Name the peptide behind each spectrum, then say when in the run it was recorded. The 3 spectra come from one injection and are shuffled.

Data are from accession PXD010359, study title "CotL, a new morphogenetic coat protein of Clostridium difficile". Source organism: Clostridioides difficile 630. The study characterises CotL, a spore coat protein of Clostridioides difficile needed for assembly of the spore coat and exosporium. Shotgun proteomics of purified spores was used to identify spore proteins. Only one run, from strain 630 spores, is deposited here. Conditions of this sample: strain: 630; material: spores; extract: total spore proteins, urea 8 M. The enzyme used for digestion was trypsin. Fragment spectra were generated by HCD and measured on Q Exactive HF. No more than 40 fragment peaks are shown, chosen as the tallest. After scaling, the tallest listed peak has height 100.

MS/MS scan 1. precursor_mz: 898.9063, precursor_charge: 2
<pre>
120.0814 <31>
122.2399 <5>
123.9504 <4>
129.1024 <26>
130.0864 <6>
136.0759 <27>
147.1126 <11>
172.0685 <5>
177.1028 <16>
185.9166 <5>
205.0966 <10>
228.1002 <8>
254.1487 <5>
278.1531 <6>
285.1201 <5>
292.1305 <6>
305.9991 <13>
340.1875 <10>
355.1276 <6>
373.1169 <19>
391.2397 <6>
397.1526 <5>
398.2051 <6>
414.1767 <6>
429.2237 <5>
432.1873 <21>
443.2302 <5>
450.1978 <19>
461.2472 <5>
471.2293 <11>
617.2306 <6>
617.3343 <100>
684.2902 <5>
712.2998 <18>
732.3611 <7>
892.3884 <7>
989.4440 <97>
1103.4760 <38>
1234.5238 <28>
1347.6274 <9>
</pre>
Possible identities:
- GFSSAIMNPC(+57.02)DPELMK (very strong)
Peak assignments: 147.1126 is y1+ +K, 278.1531 is y2+ +M, 391.2397 is y3+ +L, 617.3343 is y5+ +PE, 732.3611 is y6+ +D, 892.3884 is y7+ +C(+57.02), 989.4440 is y8+ +P, 1103.4760 is y9+ +N, 1234.5238 is y10+ +M, 205.0966 is b2+ +GF, 292.1305 is b3+ +S, 450.1978 is b5+ +SA, 129.1024 is y1-H2O+, 130.0864 is y1-NH3+, 432.1873 is b5-H2O+, 177.1028 is a2+, 340.1875 is internal-PEL, 373.1169 is internal-PC(+57.02)D, 471.2293 is internal-PELM, 712.2998 is internal-PC(+57.02)DPEL, 120.0814 is Imm-F
Elution time: 74.0 minutes

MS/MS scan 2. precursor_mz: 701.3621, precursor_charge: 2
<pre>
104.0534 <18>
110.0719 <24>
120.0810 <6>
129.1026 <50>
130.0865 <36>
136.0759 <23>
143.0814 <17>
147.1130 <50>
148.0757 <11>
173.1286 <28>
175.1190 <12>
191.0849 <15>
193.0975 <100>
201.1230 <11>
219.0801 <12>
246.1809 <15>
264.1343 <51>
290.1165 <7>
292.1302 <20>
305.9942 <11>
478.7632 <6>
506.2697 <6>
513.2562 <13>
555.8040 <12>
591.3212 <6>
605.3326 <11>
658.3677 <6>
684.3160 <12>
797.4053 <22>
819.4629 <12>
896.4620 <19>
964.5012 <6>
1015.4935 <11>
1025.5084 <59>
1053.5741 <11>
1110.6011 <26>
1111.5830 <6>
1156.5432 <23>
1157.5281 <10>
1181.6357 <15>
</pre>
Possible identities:
- (+57.02)-YAGPHTLVEMVK (strong)
Peak assignments: 147.1130 is y1+ +K, 246.1809 is y2+ +V, 506.2697 is y4+ +EM, 605.3326 is y5+ +V, 819.4629 is y7+ +TL, 478.7632 is y8++ +H, 1053.5741 is y9+ +P, 1110.6011 is y10+ +G, 555.8040 is y10++, 1181.6357 is y11+ +A, 591.3212 is y11++, 292.1302 is b2+ +(+57.02)-YA, 684.3160 is b6+, 797.4053 is b7+ +L, 896.4620 is b8+ +V, 1025.5084 is b9+ +E, 513.2562 is b9++, 1156.5432 is b10+ +M, 129.1026 is y1-H2O+, 130.0865 is y1-NH3+, 193.0975 is a1+, 264.1343 is a2+, 104.0534 is Imm-M, 110.0719 is Imm-H, 136.0759 is Imm-Y
Elution time: 55.7 minutes

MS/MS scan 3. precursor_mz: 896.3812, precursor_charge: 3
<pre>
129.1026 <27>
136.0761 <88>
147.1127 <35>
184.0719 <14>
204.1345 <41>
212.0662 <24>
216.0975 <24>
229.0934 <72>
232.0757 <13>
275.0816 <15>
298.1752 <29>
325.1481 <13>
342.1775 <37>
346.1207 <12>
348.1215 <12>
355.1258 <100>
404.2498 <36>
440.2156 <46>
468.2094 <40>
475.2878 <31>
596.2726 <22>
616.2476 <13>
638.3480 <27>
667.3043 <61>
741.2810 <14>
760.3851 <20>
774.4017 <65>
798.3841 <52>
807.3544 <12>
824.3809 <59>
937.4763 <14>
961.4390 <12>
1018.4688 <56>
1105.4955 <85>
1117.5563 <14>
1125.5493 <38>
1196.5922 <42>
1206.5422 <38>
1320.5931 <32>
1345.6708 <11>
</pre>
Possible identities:
- NNLNC(+57.02)AATNC(+57.02)AYNTSGYC(+57.02)YAGSIK (very strong)
Peak assignments: 147.1127 is y1+ +K, 404.2498 is y4+ +GSI, 475.2878 is y5+ +A, 638.3480 is y6+ +Y, 798.3841 is y7+ +C(+57.02), 961.4390 is y8+ +Y, 1018.4688 is y9+ +G, 1105.4955 is y10+ +S, 1206.5422 is y11+ +T, 1320.5931 is y12+ +N, 229.0934 is b2+ +NN, 342.1775 is b3+ +L, 616.2476 is b5+ +NC(+57.02), 129.1026 is y1-H2O+, 212.0662 is b2-NH3+, 325.1481 is b3-NH3+, 216.0975 is internal-TN, 232.0757 is internal-C(+57.02)A, 275.0816 is internal-NC(+57.02), 346.1207 is internal-NC(+57.02)A, 136.0761 is Imm-Y
Elution time: 53.5 minutes